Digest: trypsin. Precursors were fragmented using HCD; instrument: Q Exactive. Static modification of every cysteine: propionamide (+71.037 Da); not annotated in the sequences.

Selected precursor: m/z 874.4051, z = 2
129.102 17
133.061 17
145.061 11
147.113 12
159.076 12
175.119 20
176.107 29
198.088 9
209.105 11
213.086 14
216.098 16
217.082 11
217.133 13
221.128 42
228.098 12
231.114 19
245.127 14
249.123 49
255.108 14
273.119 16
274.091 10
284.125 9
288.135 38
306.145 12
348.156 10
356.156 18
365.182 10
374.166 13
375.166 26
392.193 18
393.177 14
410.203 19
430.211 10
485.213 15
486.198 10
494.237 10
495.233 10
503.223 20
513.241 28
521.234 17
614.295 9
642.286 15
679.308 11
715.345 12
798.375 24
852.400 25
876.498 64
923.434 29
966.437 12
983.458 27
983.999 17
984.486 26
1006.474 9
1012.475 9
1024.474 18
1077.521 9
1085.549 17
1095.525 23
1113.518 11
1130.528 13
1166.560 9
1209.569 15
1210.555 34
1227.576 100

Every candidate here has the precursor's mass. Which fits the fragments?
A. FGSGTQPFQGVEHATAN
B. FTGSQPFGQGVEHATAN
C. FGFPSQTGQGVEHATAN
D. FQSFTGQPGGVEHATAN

Final answer: B, FTGSQPFGQGVEHATAN.

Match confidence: 98%
Peak identities:
| m/z | ion |
|---|---|
| 133.061 | y1+ |
| 145.061 | int(GS) |
| 159.076 | int(TG) |
| 198.088 | int(SQ-H2O) |
| 209.105 | int(HA) |
| 216.098 | int(SQ) |
| 217.133 | int(PF-CO) |
| 221.128 | a2+ |
| 231.114 | b2-H2O+ |
| 245.127 | int(PF) |
| 249.123 | b2+ |
| 255.108 | int(GSQ-H2O) |
| 273.119 | int(GSQ) |
| 288.135 | b3-H2O+ |
| 306.145 | b3+ |
| 365.182 | a4+ |
| 374.166 | int(TGSQ) |
| 375.166 | b4-H2O+ |
| 393.177 | b4+ |
| 430.211 | int(QPFG) |
| 495.233 | y5-H2O+ |
| 503.223 | b5-H2O+ |
| 513.241 | y5+ |
| 521.234 | b5+ |
| 614.295 | y12++ |
| 642.286 | y6+ |
| 798.375 | y8+ |
| 966.437 | y10-NH3+ |
| 983.458 | y10+ |
| 1130.528 | y11+ |
| 1209.569 | y12-H2O+ |
| 1210.555 | y12-NH3+ |
| 1227.576 | y12+ |